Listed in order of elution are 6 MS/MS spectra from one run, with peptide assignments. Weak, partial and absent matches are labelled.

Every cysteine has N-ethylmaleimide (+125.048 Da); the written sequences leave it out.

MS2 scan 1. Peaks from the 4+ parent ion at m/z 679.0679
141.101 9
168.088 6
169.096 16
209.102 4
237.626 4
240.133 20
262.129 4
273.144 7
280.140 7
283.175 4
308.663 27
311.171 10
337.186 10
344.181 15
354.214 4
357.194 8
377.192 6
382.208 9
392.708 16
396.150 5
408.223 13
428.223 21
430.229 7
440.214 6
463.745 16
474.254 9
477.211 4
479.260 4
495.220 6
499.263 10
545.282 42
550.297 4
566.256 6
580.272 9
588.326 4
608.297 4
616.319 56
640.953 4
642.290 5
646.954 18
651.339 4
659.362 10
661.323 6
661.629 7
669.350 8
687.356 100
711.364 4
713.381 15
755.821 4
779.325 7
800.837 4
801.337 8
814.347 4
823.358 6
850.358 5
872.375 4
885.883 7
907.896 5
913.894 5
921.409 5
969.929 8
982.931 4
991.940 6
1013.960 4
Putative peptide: HAAPPAAAPAAAAPAPQQEGTAPAAPTEK with an iron(III) ion in place of three protons (+52.911 Da) (unlocalised)
Match confidence: 0.40
Alternatives: anything else (0.60)
Measured neutral mass: 2712.242 Da
Peak identities: 141.101 [internal AP-28]; 169.096 [internal AP]; 209.102 [b2]; 237.626 [b5^2+]; 240.133 [internal AAP]; 262.129 [b3-18]; 273.144 [b6^2+]; 280.140 [b3]; 308.663 [b7^2+]; 311.171 [internal PAAA]; 337.186 [internal AAPP]; 344.181 [b8^2+]; 357.194 [y7^2+]; 377.192 [b4]; 382.208 [internal PAAAA]; 392.708 [b9^2+]; 408.223 [internal PPAAA]; 428.223 [b10^2+]; 463.745 [b11^2+]; 479.260 [internal PAAAPA]; 499.263 [b12^2+]; 545.282 [b6]; 588.326 [a7]; 616.319 [b7]; 659.362 [a8]; 669.350 [b8-18]; 687.356 [b8]; 713.381 [y7]; 814.347 [y16-18^2+]; 823.358 [y16^2+]; 850.358 [y17-17^2+]; 885.883 [y18-17^2+]; 991.940 [b22-18^2+]; 1013.960 [y21^2+]

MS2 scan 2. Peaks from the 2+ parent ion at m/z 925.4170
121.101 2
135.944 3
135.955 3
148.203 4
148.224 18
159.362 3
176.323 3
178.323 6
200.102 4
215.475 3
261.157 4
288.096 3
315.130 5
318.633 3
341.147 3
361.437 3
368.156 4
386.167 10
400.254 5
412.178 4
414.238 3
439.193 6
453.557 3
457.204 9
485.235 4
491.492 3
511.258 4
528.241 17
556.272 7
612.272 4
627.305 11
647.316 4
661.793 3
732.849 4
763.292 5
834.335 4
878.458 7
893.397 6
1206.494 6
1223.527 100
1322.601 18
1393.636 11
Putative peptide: AAGADAAVPCNHWAEGGK
Match confidence: 0.90
Modifications: only the fixed ones
Explained intensity: 68%
Bond coverage: 7 of 17
Measured neutral mass: 1848.819 Da
Peak identities: 200.102 [b3]; 261.157 [y3]; 315.130 [internal AGAD]; 368.156 [b5-18]; 386.167 [b5]; 439.193 [b6-18]; 457.204 [b6]; 528.241 [b7]; 612.272 [y10^2+]; 627.305 [b8]; 647.316 [y6]; 661.793 [y11^2+]; 732.849 [y13^2+]; 834.335 [internal PCNHWA]; 1206.494 [y10-17]; 1223.527 [y10]; 1322.601 [y11]; 1393.636 [y12]

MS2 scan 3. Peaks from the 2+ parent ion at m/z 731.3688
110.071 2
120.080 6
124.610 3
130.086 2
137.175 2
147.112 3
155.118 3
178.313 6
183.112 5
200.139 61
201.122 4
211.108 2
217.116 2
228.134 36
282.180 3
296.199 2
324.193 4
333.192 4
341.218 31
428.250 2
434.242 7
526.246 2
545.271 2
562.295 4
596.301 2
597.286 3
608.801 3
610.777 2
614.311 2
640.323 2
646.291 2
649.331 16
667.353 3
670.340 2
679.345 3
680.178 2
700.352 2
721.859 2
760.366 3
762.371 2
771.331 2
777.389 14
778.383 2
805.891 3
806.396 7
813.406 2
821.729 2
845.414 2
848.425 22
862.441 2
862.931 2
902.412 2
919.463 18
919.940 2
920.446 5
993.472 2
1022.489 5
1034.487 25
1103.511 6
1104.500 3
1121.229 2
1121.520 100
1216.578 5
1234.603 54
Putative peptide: NLLSDAAQSQTWK
Match confidence: 0.99
Modifications: none
Explained intensity: 83%
Bond coverage: 11 of 12
Measured neutral mass: 1460.723 Da
Peak identities: 130.086 [y1-17]; 147.112 [y1]; 183.112 [internal LS-18]; 200.139 [a2]; 201.122 [internal LS]; 211.108 [b2-17]; 228.134 [b2]; 324.193 [b3-17]; 333.192 [y2]; 341.218 [b3]; 428.250 [b4]; 434.242 [y3]; 526.246 [b5-17]; 545.271 [y4-17]; 562.295 [y4]; 596.301 [b6-18]; 597.286 [b6-17]; 608.801 [y11-18^2+]; 614.311 [b6]; 649.331 [y5]; 760.366 [y6-17]; 777.389 [y6]; 813.406 [b8]; 848.425 [y7]; 919.463 [y8]; 1034.487 [y9]; 1103.511 [y10-18]; 1104.500 [y10-17]; 1121.520 [y10]; 1234.603 [y11]

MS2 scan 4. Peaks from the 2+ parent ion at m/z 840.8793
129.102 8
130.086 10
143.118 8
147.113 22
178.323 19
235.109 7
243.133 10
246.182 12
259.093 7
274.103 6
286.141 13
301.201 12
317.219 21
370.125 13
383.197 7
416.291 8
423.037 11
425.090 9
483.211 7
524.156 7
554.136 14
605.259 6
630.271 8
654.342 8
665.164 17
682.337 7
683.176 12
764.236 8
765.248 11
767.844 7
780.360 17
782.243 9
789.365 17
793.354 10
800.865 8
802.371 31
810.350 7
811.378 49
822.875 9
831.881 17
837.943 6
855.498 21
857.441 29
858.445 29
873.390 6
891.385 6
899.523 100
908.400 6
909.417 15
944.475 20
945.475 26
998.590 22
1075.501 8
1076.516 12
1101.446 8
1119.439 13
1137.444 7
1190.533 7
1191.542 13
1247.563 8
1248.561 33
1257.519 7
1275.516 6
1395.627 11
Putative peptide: EEELEVPEGVTVAVK with an iron(III) ion in place of three protons (+52.911 Da); the site is not settled
Match confidence: 0.90
Measured neutral mass: 1679.744 Da
Peak identities: 129.102 [y1-18]; 130.086 [y1-17]; 147.113 [y1]; 246.182 [y2]; 259.093 [b2]; 286.141 [internal EGV]; 317.219 [y3]; 416.291 [y4]; 423.037 [b3-18]; 425.090 [internal EE(fe)L]; 524.156 [internal E(fe)LEV]; 554.136 [b4]; 665.164 [b5-18]; 683.176 [b5]; 764.236 [b6-18]; 767.844 [y14-17^2+]; 782.243 [b6]; 831.881 [precursor-18^2+]; 899.523 [y9]; 998.590 [y10]

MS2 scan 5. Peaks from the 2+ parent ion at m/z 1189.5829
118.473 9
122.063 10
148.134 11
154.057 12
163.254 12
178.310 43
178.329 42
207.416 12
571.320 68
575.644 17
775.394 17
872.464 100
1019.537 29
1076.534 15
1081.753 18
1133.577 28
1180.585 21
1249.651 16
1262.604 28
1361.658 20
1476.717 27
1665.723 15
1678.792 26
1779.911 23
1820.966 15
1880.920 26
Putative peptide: AAGGQLTTTTDVENFPGFPEGIR
Match confidence: 0.90
Modifications: none
Explained intensity: 59%
Bond coverage: 10 of 22
Measured neutral mass: 2377.151 Da
Peak identities: 571.320 [y5]; 775.394 [y7]; 872.464 [y8]; 1019.537 [y9]; 1133.577 [y10]; 1180.585 [precursor-18^2+]; 1262.604 [y11]; 1361.658 [y12]; 1476.717 [y13]; 1678.792 [y15]; 1880.920 [y17]

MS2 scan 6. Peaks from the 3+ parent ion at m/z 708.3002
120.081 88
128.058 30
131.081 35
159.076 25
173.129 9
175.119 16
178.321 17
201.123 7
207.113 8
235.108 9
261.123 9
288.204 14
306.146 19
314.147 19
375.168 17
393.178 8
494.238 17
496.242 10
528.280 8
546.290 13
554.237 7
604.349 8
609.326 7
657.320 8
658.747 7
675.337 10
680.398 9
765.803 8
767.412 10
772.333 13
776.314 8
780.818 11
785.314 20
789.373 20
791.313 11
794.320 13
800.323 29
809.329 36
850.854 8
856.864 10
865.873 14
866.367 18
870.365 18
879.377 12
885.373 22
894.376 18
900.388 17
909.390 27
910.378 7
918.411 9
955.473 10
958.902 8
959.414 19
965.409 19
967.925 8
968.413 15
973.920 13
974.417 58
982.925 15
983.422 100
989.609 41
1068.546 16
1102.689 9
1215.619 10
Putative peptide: SAFSLGGLGSGFAENEEELR with an iron(III) ion in place of three protons (+52.911 Da); the site is not settled
Match confidence: 0.90
Measured neutral mass: 2121.879 Da
Peak identities: 120.081 [Imm-F]; 131.081 [a2]; 159.076 [b2]; 173.129 [internal SL-28]; 175.119 [y1]; 201.123 [internal SL]; 207.113 [internal FS-28]; 235.108 [internal FS]; 288.204 [y2]; 306.146 [b3]; 375.168 [b4-18]; 393.178 [b4]; 528.280 [y4-18]; 546.290 [y4]; 657.320 [y5-18]; 675.337 [y5]; 772.333 [y6-17]; 780.818 [y14^2+]; 789.373 [y6]; 800.323 [y15-18^2+]; 809.329 [y15^2+]; 856.864 [y16-18^2+]; 865.873 [y16^2+]; 866.367 [y16^2+ iso1]; 900.388 [y17-18^2+]; 909.390 [y17^2+]; 973.920 [y18-18^2+]; 974.417 [y18-17^2+]; 982.925 [y18^2+]

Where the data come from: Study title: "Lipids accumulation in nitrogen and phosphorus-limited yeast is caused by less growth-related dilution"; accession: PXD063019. The study covers Yarrowia lipolytica and Rhodotorula toruloides. Proteolytic enzyme: trypsin. Fragmentation by HCD.